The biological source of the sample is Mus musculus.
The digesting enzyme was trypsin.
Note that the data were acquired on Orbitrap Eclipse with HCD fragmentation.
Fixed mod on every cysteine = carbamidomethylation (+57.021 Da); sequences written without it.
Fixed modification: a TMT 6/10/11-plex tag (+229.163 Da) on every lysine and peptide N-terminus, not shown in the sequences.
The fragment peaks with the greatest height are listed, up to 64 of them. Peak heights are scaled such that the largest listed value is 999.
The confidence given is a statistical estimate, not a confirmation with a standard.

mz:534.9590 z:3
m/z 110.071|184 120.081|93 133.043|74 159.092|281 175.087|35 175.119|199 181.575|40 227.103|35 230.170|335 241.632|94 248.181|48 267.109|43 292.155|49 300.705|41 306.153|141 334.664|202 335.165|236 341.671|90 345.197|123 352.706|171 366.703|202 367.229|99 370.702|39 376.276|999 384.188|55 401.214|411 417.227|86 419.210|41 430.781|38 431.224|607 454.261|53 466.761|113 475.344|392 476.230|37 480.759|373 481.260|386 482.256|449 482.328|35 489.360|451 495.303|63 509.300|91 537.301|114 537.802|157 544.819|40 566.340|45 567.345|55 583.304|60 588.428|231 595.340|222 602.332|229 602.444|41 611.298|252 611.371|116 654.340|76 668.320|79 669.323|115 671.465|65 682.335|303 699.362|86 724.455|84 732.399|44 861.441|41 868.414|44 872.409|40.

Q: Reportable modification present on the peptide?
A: Affirmative: oxidation on M6.

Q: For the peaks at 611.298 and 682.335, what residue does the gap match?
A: Taking the difference yields 71.037, in agreement with alanine (A), residue mass 71.037.

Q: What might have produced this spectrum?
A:
- HDEAWM[Oxidation]VLK | secure

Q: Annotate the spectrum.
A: 110.071 imm. H; 159.092 imm. W; 230.170 tag ion; 241.632 b2++; 306.153 b3++; 341.671 b4++; 367.229 b1+; 376.276 y1+; 454.261 a2+; 482.256 b2+; 489.360 y2+; 583.304 a3+; 588.428 y3+; 611.298 b3+; 654.340 a4+; 671.465 y4-CH4SO+; 682.335 b4+; 868.414 b5+

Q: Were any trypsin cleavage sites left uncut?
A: No.

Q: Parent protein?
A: Synaptic vesicle glycoprotein 2A (Sv2a, Q9JIS5), residues 367 to 375.

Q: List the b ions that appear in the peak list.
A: b1, b2, b3, b4 and b5.

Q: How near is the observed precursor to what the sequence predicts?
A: A theoretical m/z of 534.9620 puts the error at -5.6 ppm.